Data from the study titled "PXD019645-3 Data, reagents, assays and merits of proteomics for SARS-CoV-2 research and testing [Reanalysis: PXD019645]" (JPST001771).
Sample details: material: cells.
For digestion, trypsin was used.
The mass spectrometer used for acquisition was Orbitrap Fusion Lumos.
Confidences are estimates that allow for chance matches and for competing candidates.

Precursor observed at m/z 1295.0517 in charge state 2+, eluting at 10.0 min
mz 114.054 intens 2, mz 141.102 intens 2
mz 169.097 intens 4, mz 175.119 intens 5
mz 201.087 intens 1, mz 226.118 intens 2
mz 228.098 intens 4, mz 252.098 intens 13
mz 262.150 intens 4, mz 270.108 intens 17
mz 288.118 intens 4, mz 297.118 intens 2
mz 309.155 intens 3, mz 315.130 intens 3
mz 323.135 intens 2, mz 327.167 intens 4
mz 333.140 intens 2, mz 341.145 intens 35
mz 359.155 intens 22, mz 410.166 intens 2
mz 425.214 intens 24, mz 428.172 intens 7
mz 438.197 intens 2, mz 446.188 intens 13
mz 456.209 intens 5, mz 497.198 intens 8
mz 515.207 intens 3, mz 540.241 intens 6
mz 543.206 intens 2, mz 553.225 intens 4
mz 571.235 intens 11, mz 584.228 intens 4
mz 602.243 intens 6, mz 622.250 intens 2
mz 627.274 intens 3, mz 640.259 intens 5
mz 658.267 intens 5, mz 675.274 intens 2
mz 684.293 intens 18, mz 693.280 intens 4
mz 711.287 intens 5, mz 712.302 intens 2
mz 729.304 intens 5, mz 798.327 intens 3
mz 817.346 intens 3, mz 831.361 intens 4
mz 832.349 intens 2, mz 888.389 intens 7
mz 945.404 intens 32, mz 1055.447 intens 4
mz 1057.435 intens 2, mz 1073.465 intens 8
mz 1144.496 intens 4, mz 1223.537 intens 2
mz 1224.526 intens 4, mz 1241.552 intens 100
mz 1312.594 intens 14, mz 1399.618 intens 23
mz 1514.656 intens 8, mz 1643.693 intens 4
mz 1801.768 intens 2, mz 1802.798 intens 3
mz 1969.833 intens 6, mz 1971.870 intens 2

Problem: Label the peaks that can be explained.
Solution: 114.054 [b1], 141.102 [int(PA-28)], 169.097 [int(PA)], 175.119 [y1], 201.087 [b2], 226.118 [int(PAG)], 262.150 [y2], 270.108 [b3-18], 288.118 [b3], 327.167 [int(PAGT)], 333.140 [int(SSAS)], 341.145 [b4-18], 359.155 [b4], 425.214 [y3], 428.172 [b5-18], 446.188 [b5], 456.209 [int(PAGTE)], 515.207 [b6-18], 540.241 [y4], 571.235 [int(PAGTED)], 602.243 [b7-18], 627.274 [y5], 684.293 [y6], 831.361 [y7], 888.389 [y8], 945.404 [y9], 1055.447 [y10-18], 1057.435 [b12-18], 1073.465 [y10], 1144.496 [y11], 1223.537 [y12-18], 1224.526 [y12-17], 1241.552 [y12], 1312.594 [y13], 1399.618 [y14], 1514.656 [y15], 1643.693 [y16], 1801.768 [y18], 1969.833 [y20]

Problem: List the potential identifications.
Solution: (ac)-ASSASSSPAGTEDSAPAQGGFGSDYSR
Est. probability: 0.99

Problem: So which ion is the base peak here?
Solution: m/z 1241.552 is labelled y12, which refers to the last 12 residues (PAQGGFGSDYSR), charge 1+.